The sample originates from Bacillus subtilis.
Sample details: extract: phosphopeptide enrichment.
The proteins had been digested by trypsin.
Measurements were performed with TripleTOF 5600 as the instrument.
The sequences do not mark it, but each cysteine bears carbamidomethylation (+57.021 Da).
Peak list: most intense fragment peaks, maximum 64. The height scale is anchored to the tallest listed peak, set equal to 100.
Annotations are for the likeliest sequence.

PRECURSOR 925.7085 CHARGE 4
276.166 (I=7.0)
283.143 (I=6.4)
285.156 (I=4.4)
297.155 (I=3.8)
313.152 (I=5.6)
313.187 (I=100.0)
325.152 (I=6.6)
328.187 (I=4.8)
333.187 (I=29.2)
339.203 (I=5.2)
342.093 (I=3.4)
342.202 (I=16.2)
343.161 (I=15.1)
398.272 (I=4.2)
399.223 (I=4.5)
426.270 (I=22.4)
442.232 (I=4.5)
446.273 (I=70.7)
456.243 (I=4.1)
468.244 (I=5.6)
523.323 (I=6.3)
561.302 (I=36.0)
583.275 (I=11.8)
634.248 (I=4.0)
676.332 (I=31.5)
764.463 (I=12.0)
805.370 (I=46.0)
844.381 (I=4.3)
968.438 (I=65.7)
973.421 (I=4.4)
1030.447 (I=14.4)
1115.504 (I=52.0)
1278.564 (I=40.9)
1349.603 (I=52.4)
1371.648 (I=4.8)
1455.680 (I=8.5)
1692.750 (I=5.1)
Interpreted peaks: {"y2": 276.166, "internal-NVA": 285.156, "b3": 313.187, "internal-VEN-H2O": 325.152, "internal-DLV": 328.187, "y3": 333.187, "internal-QLP": 339.203, "internal-IID": 342.202, "internal-VEN": 343.161, "internal-GIID": 399.223, "b4": 426.270, "internal-VENV": 442.232, "y4": 446.273, "internal-LVEN": 456.243, "internal-PIGAE": 468.244, "b5": 523.323, "y5": 561.302, "internal-PIGAED": 583.275, "y6": 676.332, "b8": 764.463, "y7": 805.370, "y8": 968.438, "y9": 1115.504, "y10": 1278.564, "y11": 1349.603}
Hits: {"AIQLPIGAEDNFEGIIDLVENVAYFYEDDLGTR": "fairly confident, 90%"}
Molecular formula: C167H251N39O56
Share of listed intensity explained: 90%
Backbone bonds with an ion: 14 of 32
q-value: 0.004
Protein: Elongation factor G (fusA, P80868)
Residues: 161-193
Organism: Bacillus subtilis